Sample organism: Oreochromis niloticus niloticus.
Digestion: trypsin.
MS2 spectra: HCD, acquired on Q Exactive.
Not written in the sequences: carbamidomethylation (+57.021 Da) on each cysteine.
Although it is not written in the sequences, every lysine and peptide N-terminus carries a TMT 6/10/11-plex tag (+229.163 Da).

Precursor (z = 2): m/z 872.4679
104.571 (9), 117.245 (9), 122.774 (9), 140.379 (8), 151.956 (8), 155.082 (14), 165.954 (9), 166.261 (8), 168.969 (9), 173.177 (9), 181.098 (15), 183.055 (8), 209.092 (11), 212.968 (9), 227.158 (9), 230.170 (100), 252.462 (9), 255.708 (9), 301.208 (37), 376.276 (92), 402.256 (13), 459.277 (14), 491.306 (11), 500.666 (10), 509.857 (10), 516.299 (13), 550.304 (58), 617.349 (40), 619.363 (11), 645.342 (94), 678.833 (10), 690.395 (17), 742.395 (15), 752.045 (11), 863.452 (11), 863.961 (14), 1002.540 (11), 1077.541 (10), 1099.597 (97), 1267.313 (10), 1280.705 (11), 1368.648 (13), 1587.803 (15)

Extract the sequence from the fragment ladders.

The precursor has m/z 872.4679 and charge 2+, which gives a neutral mass of 1742.921 Da.

Stepping through the y ions from the C-terminus, beginning from water plus a proton (19.018):
y1 376.276: +357.258 = K(+229.16)
y2 491.306: +115.030 = D
y3 619.363: +128.057 = Q
y4 690.395: +71.032 = A
y 1002.540: +312.145 = a gap, left open
y 1099.597: +97.057 = P
Spacing between the final y ion and MH+: 644.33 = a gap, left open

Starting from a proton (1.007), the b series reads from the N-terminus:
b1 301.208: +300.201 = A with the terminal +229.16
b2 402.256: +101.048 = T
b3 459.277: +57.021 = G
b4 516.299: +57.022 = G
b5 645.342: +129.043 = E
b6 742.395: +97.053 = P

So far the sequence reads ATGGEP(312.145 Da)AQDK, with masses in place of the unread parts.

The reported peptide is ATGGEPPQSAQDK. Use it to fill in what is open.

312.145 = PQS (calculated 312.143)
Whole peptide: calculated 1742.920 Da, measured 1742.921.

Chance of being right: 99%
Annotation: [(230.170, "cleaved tag"), (301.208, "b1"), (376.276, "y1"), (402.256, "b2"), (459.277, "b3"), (491.306, "y2"), (516.299, "b4"), (550.304, "y8++"), (617.349, "a5"), (619.363, "y3"), (645.342, "b5"), (690.395, "y4"), (742.395, "b6"), (863.961, "precursor-NH3++"), (1002.540, "y7"), (1099.597, "y8")]